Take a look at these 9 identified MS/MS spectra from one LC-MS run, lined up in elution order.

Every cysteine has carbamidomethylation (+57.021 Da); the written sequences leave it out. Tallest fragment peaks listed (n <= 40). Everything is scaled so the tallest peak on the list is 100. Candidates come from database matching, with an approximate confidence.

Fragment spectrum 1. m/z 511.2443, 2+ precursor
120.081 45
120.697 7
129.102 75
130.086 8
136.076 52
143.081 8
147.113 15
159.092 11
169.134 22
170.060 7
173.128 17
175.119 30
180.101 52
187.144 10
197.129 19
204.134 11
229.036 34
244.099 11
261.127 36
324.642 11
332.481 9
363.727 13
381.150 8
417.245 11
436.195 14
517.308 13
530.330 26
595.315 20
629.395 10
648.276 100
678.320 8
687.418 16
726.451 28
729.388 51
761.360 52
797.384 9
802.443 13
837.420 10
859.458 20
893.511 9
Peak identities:
m/z 175.119: y(1) +R
m/z 436.195: y(3) +TC
m/z 648.276: y(5) +PD
m/z 324.642: y(5) 2+
m/z 761.360: y(6) +L
m/z 261.127: b(2) +LM(ox)
m/z 197.129: b(2)-CH4SO
ID: LM(ox)LPDTCR
Certainty: confident, 98%
Protein: AP-3 complex subunit beta-2 (AP3B2, Q13367); Protein positions: 999-1006; Residues whose order the peaks leave open: L1-M2, P4-D5, T6-C7
Further peaks fit a co-eluting peptide: DQHPSKIPVIIER (3+), giving b(3) 381.150, y(3) 417.245, y(4) 530.330, y(5) 629.395, y(6) 726.451

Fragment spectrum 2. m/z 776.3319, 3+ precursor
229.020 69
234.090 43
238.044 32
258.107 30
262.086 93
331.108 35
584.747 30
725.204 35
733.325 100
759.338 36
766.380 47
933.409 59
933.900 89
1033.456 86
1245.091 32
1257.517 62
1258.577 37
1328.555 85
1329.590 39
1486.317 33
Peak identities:
m/z 766.380: y(7)
m/z 1257.517: y(12)
m/z 1328.555: y(13) +A
m/z 733.325: y(14) 2+ +H
m/z 933.409: y(18) 2+
m/z 1033.456: y(20) 2+ +SL
m/z 262.086: b(2) +TC
m/z 331.108: b(3)-H2O
m/z 234.090: a(2)
ID: TCSLGEDVHASDSSDSAFQSAR
Certainty: fairly confident, 90%
Protein: Prickle-like protein 1 (PRICKLE1, Q96MT3); Protein positions: 305-326; Residues whose order the peaks leave open: T1-C2, S3-L4, G5-V8, S11-D15, S16-R22

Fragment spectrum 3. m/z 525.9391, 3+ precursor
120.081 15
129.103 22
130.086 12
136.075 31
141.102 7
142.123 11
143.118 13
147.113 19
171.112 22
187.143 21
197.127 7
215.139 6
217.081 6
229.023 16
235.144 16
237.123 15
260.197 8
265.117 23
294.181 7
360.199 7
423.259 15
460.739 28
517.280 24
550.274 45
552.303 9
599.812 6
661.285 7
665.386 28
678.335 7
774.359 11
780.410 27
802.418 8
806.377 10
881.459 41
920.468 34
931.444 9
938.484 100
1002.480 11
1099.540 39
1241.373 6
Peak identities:
m/z 147.113: y(1) +K
m/z 294.181: y(2) +F
m/z 802.418: y(6)
m/z 931.444: y(7) +E
m/z 1002.480: y(8) +A
m/z 1099.540: y(9) +P
m/z 550.274: y(9) 2+
m/z 599.812: y(10) 2+ +V
m/z 215.139: b(2) +IT
m/z 129.103: y(1)-H2O
m/z 130.086: y(1)-NH3
m/z 197.127: b(2)-H2O
m/z 187.143: a(2)
m/z 120.081: imm. F
m/z 136.075: imm. Y
ID: ITYVPAEHLEEFK
Certainty: confident, 99%
Protein: Multiple PDZ domain protein (MPDZ, O75970); Protein positions: 1086-1098; Residues whose order the peaks leave open: I1-T2, H8-E11
Further peaks fit a co-eluting peptide: LGTDLEYLK (2+), giving b(2) 171.112, y(2) 260.197, y(3) 423.259, y(4) 552.303, y(5) 665.386, y(6) 780.410, y(7) 881.459, y(8) 938.484

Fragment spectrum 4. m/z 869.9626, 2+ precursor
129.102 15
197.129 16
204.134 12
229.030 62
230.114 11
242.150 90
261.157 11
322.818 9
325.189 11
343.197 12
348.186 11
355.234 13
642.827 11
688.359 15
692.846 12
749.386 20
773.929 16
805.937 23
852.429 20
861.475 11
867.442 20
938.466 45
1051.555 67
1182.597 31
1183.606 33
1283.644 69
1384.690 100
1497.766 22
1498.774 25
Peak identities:
m/z 261.157: y(2) +NK
m/z 1384.690: y(12)
m/z 692.846: y(12) 2+
m/z 1497.766: y(13) +L
m/z 749.386: y(13) 2+
m/z 805.937: y(14) 2+ +L
m/z 242.150: b(2) +QL
m/z 355.234: b(3) +L
m/z 129.102: y(1)-H2O
m/z 1498.774: y(13) iso1
ID: QLLEVVLAFGNYMNK
Certainty: fairly confident, 90%
Protein: Disheveled-associated activator of morphogenesis 1 (DAAM1, Q9Y4D1); Protein positions: 812-826; Residues whose order the peaks leave open: E4-M13, N14-K15

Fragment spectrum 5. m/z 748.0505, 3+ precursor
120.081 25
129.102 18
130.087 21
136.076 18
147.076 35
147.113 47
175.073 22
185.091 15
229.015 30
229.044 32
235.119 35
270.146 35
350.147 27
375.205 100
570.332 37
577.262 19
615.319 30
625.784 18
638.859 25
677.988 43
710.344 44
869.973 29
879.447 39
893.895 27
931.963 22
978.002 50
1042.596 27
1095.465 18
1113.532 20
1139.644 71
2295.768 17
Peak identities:
m/z 147.113: y(1) +K
m/z 375.205: y(3) +PM
m/z 1042.596: y(10)
m/z 1139.644: y(11) +P
m/z 570.332: y(11) 2+
m/z 638.859: y(12) 2+ +H
m/z 869.973: y(16) 2+
m/z 978.002: y(18) 2+ +SE
m/z 175.073: b(2) +SS
m/z 129.102: y(1)-H2O
m/z 130.087: y(1)-NH3
m/z 270.146: b(3)-H2O
m/z 147.076: a(2)
m/z 185.091: int. PS
m/z 235.119: int. HP
m/z 350.147: int. DHP
m/z 120.081: imm. F
ID: SSLSETVFDHPPSSVIALPMK
Certainty: fairly confident, 90%
Protein: Protein piccolo (PCLO, Q9Y6V0); Protein positions: 2333-2353; Residues whose order the peaks leave open: S4-E5, T6-D9, P12-L18, P19-M20

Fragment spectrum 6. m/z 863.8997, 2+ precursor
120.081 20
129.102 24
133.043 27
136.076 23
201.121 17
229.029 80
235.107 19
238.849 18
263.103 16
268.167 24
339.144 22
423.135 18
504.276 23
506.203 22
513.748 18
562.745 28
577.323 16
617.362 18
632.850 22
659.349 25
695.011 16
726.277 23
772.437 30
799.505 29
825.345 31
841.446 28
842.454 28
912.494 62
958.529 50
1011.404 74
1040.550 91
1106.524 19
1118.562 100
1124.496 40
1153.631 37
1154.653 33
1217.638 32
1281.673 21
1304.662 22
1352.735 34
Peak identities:
m/z 659.349: y(5)
m/z 772.437: y(6) +L
m/z 958.529: y(8) +SV
m/z 1118.562: y(9) +C
m/z 1217.638: y(10) +V
m/z 1304.662: y(11) +S
m/z 263.103: b(2) +DF
m/z 423.135: b(3) +C
m/z 235.107: a(2)
m/z 120.081: imm. F
m/z 133.043: imm. C(cam)
ID: DFCSVCSVLQENLR
Certainty: confident, 99%
Protein: E3 ubiquitin-protein ligase RNF34 (RNF34, Q969K3); Protein positions: 84-97; Residues whose order the peaks leave open: D1-F2, S7-V8, Q10-R14
Further peaks fit a co-eluting peptide: SNHEEEVADLLAQIQASHITVER (3+), giving b(3) 339.144, y(4) 504.276, y(5) 617.362, b(7) 825.345, y(8) 912.494, b(9) 1011.404, y(9) 1040.550, y(10) 1153.631, y(12) 1352.735

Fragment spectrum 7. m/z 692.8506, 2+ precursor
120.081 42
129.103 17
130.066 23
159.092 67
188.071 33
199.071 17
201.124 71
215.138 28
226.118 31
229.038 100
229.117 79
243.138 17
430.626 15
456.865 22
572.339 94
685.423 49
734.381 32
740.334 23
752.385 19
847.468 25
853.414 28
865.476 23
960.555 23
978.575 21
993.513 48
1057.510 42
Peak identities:
m/z 740.334: y(6)
m/z 853.414: y(7) +L
m/z 1057.510: y(9) +GF
m/z 229.117: b(2) +DL
m/z 129.103: y(1)-H2O
m/z 993.513: y(9)-CH4SO
m/z 201.124: a(2)
m/z 120.081: imm. F
ID: DLVGFLNM(ox)FANK
Certainty: fairly confident, 90%
Protein: E3 ubiquitin-protein ligase HECW2 (HECW2, Q9P2P5); Protein positions: 972-983; Residues whose order the peaks leave open: D1-L2, G4-F5, N7-K12

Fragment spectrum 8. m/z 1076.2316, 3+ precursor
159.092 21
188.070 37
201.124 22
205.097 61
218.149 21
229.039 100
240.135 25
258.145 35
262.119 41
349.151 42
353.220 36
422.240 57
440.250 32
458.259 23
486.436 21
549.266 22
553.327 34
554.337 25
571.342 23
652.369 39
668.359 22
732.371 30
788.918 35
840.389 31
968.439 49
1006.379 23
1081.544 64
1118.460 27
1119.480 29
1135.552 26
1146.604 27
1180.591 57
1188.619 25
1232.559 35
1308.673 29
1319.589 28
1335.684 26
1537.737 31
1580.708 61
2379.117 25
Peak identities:
m/z 218.149: y(2) +AK
m/z 840.389: y(7)
m/z 968.439: y(8) +Q
m/z 1081.544: y(9) +I
m/z 1180.591: y(10) +V
m/z 1308.673: y(11) +Q
m/z 1537.737: y(13) +TQ
m/z 652.369: b(6)
m/z 1188.619: b(12)
m/z 1335.684: b(13) +F
m/z 668.359: b(13) 2+
m/z 732.371: b(14) 2+ +Q
m/z 788.918: b(15) 2+ +L
m/z 201.124: y(2)-NH3
m/z 422.240: int. PGAPV
m/z 549.266: int. PPEPGA
ID: KTVPPEPGAPVDFQLLTQQVIQCAYDIAK
Certainty: fairly confident, 90%
Protein: ARF GTPase-activating protein GIT1 (GIT1, Q9Y2X7); Protein positions: 718-746; Residues whose order the peaks leave open: K1-E6, P7-D12, T17-Q18, C23-I27, A28-K29

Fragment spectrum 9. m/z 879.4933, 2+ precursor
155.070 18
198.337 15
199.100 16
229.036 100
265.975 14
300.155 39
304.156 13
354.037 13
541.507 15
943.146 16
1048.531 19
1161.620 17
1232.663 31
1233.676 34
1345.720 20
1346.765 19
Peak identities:
m/z 304.156: y(2) +ER
m/z 1048.531: y(8)
m/z 1161.620: y(9) +L
m/z 1232.663: y(10) +A
m/z 1345.720: y(11) +L
m/z 300.155: b(3) +GEL
m/z 1233.676: y(10) iso1
ID: GELLLALQQVFLEER
Certainty: fairly confident, 90%
Protein: A-kinase anchor protein 9 (AKAP9, Q99996); Protein positions: 3024-3038; Residues whose order the peaks leave open: G1-L3, Q8-E13, E14-R15

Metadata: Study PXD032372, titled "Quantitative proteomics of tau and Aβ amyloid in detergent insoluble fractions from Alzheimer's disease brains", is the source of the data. The sample was taken from Homo sapiens. Sample details: material: frontal cortex; clinical group: Alzheimer's disease. Digest: trypsin. Mass spectrometer Orbitrap Eclipse, fragmentation HCD.